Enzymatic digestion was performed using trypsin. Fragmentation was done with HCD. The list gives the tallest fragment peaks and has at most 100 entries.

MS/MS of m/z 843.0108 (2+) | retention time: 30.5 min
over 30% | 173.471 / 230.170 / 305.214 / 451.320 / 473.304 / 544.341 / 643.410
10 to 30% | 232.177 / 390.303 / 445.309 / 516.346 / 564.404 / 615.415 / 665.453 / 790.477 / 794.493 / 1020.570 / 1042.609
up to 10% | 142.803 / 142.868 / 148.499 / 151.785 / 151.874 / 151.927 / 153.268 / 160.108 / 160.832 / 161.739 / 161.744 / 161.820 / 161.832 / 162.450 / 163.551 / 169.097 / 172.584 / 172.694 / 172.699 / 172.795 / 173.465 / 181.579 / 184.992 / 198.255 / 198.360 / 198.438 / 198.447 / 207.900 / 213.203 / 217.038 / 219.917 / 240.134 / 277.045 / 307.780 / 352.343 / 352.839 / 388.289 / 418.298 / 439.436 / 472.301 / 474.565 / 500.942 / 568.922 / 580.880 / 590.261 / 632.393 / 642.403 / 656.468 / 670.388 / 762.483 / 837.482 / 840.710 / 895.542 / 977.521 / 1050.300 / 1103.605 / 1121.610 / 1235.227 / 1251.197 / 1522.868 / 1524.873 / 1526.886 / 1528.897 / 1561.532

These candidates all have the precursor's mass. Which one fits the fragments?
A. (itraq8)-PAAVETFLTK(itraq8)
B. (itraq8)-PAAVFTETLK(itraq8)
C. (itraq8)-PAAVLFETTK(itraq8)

Pick B, (itraq8)-PAAVFTETLK(itraq8).

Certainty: almost certain, 99%
Fragment ions:
| m/z | ion |
|---|---|
| 544.34 | b3 |
| 643.41 | b4 |
| 473.30 | b2 |
| 451.32 | y1 |
| 305.21 | cleaved tag |
| 516.35 | a3 |
| 790.48 | b5 |
| 564.40 | y2 |
| 1042.61 | y6 |
| 445.31 | a2 |
| 665.45 | y3 |
| 615.42 | a4 |
| 794.49 | y4 |
| 1020.57 | b7 |
| 895.54 | y5 |
| 762.48 | a5 |
| 1121.61 | b8 |
| 1103.61 | b8-H2O |